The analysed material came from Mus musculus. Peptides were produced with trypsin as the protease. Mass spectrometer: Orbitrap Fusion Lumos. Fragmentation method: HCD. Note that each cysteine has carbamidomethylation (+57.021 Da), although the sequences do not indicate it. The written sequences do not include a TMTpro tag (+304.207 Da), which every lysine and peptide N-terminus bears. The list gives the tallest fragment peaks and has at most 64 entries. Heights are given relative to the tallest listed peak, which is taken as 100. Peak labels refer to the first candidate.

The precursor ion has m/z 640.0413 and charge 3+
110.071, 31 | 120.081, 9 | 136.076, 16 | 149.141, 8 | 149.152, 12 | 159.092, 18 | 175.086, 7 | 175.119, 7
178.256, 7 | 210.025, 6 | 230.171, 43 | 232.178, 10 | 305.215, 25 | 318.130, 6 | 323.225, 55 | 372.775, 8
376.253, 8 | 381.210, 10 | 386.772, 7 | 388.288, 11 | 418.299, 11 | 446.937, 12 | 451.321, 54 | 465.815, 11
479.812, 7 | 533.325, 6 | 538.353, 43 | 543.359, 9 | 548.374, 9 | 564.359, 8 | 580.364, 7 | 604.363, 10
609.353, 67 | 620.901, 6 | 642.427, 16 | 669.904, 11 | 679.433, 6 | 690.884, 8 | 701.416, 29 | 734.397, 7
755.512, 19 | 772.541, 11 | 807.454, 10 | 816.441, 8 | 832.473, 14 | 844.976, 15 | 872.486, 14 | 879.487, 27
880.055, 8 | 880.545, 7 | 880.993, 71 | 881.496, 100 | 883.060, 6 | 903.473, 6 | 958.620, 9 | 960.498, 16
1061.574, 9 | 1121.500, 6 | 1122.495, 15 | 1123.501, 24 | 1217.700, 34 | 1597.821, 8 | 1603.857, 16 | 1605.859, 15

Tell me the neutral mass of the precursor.
1917.102 Da, the result of (m/z minus 1.00728) times 3.

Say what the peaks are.
451.32 is y1, 538.35 is y2, 701.42 is y3, 816.44 is y4, 903.47 is y5, 960.50 is y6, 772.54 is b4, 386.77 is b4²⁺, 958.62 is b5, 479.81 is b5²⁺, 1217.70 is b8, 609.35 is b8²⁺, 690.88 is b9²⁺, 734.40 is b10²⁺, 543.36 is b2-NH3, 642.43 is b3-NH3, 755.51 is b4-NH3, 136.08 is imm Y, 159.09 is imm W, 305.22 is tag ion

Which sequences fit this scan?
RVVLWGSDYSK, 99%

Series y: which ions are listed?
y1, y2, y3, y4, y5 and y6.

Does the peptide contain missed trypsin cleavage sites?
1, namely after R1.

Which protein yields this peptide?
Echinoderm microtubule-associated protein-like 2 (Eml2, Q7TNG5), residues 317 to 327.